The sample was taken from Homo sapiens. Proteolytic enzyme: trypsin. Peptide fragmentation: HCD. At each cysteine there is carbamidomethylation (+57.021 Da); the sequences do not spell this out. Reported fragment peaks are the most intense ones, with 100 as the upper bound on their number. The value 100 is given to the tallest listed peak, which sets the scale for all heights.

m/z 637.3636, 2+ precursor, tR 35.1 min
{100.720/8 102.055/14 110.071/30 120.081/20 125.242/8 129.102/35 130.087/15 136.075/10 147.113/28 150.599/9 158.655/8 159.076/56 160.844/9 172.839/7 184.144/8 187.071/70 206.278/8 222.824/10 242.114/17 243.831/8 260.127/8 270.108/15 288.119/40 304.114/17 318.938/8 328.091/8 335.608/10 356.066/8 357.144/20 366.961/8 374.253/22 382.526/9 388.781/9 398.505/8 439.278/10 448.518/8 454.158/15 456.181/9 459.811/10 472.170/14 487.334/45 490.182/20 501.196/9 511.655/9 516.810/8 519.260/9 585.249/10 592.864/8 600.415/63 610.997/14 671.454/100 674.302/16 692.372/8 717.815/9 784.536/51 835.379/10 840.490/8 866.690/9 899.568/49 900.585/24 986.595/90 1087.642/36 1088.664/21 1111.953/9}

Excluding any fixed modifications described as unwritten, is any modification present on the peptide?
No, none to report.

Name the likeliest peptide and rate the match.
1. DATSDLAIIARK (prob. 99%)

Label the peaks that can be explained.
y6: 671.45
y9: 986.60
b2: 187.07
y5: 600.42
a2: 159.08
y7: 784.54
y8: 899.57
y4: 487.33
b3: 288.12
y10: 1087.64
y1-H2O: 129.10
y1: 147.11
y3: 374.25
b5: 490.18
b4-H2O: 357.14
int(TSD): 304.11
b7: 674.30
b3-H2O: 270.11
y1-NH3: 130.09
b5-H2O: 472.17
b6-H2O: 585.25
a3: 260.13

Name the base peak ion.
m/z 671.454 is due to y6, that is, the last 6 residues (AIIARK), charge 1+.

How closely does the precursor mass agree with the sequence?
Using the theoretical m/z of 637.3592, one obtains an error of +7.0 ppm.